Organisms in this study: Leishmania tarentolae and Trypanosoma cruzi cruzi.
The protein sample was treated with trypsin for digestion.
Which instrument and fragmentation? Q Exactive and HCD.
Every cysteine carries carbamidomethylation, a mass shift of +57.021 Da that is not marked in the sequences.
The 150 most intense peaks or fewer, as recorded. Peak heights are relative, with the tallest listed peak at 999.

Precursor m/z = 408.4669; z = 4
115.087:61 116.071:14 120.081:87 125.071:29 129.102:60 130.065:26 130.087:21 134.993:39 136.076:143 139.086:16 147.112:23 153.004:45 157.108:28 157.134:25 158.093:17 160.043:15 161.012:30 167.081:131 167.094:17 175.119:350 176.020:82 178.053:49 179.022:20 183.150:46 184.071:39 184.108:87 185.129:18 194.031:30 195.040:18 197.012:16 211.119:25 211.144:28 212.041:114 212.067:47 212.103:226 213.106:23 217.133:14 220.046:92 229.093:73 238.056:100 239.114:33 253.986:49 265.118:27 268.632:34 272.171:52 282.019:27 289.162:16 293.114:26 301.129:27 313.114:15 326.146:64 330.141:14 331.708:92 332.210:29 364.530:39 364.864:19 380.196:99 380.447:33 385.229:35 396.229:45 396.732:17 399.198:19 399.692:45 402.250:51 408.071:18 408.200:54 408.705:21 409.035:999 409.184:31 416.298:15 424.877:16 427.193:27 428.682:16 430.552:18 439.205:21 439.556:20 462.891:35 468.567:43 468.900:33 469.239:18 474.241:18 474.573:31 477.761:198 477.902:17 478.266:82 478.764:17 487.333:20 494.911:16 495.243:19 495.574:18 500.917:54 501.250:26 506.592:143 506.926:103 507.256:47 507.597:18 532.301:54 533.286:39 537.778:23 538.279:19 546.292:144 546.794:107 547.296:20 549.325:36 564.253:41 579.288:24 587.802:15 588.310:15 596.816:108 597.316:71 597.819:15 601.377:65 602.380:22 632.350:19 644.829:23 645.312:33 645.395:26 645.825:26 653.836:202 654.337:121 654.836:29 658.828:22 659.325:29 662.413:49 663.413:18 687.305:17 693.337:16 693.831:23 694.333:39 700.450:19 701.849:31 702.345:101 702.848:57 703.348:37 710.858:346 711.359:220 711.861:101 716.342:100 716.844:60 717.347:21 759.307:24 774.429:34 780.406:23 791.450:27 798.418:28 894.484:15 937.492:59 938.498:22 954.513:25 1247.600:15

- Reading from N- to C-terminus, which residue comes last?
  R (arginine).

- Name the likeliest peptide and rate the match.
  LPNNTHYELFARR (firm, 99%)

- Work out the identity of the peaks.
  120.081  immonium F
136.076  immonium Y
157.108  y1-H2O
158.093  y1-NH3
175.119  y1
183.150  a2
184.108  PN-CO internal
211.119  TH-CO internal
211.144  b2
212.103  PN internal
213.106  PN internal isotope
229.093  NN internal
239.114  TH internal
265.118  YE-CO internal
293.114  YE internal
301.129  HY internal
326.146  PNN internal
330.141  NNT internal
331.708  y5 2+
332.210  y5 2+ isotope
364.530  y8 3+
364.864  y8 3+ isotope
380.196  y12 4+
380.447  y12 4+ isotope
385.229  y3-NH3
396.229  y6 2+
396.732  y6 2+ isotope
427.193  PNNT internal
474.241  y11 3+
474.573  y11 3+ isotope
477.761  y7 2+
478.266  y7 2+ isotope
478.764  y7 2+ 2nd isotope
506.592  y12 3+
506.926  y12 3+ isotope
507.256  y12 3+ 2nd isotope
532.301  y4-NH3
537.778  y8-NH3 2+
538.279  y8-NH3 2+ isotope
546.292  y8 2+
546.794  y8 2+ isotope
547.296  y8 2+ 2nd isotope
549.325  y4
564.253  PNNTH internal
596.816  y9 2+
597.316  y9 2+ isotope
597.819  y9 2+ 2nd isotope
644.829  y10-H2O 2+
653.836  y10 2+
654.337  y10 2+ isotope
654.836  y10 2+ 2nd isotope
659.325  b6-H2O
662.413  y5
663.413  y5 isotope
701.849  y11-H2O 2+
702.345  y11-NH3 2+
702.848  y11-NH3 2+ isotope
703.348  y11-NH3 2+ 2nd isotope
710.858  y11 2+
711.359  y11 2+ isotope
711.861  y11 2+ 2nd isotope
774.429  y6-NH3
791.450  y6
937.492  y7-NH3
938.498  y7-NH3 isotope
954.513  y7